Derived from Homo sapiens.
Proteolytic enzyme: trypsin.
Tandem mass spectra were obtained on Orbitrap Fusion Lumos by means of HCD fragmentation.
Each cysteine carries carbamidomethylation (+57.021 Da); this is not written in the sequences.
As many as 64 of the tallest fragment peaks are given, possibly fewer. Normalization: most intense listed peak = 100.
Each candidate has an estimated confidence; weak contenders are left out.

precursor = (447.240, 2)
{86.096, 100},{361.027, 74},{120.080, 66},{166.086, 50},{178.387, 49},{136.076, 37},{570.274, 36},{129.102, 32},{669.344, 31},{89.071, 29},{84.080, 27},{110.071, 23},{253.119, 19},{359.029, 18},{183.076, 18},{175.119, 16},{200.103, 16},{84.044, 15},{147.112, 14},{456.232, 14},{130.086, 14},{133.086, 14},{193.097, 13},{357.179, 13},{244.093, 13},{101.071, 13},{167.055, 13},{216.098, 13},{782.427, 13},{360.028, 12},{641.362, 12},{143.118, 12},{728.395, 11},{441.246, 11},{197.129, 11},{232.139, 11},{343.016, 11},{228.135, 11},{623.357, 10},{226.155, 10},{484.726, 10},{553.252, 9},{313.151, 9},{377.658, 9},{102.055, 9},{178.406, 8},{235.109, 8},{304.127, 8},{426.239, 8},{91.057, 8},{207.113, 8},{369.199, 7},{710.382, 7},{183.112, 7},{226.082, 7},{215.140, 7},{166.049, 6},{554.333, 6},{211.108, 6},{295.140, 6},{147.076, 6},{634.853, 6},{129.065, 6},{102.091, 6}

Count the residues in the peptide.
The peptide is 8 residues long.

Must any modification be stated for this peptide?
None to report.

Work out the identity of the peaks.
84.044: Q-NH3 immonium; 84.080: K-NH3 immonium; 86.096: L/I immonium; 101.071: Q immonium; 120.080: F immonium; 166.086: y1; 226.155: b2; 235.109: y2-H2O; 253.119: y2; 295.140: internal-PSQ-H2O; 313.151: internal-PSQ; 441.246: b4; 554.333: b5; 623.357: b6-H2O; 641.362: b6; 710.382: b7-H2O; 728.395: b7

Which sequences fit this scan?
KPSQLSSF
Certainty: 0.98

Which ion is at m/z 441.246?
The signal at m/z 441.246 is annotated b4: the first 4 residues (KPSQ), charge 1+.

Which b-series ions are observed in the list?
b2, b4, b5, b6 and b7.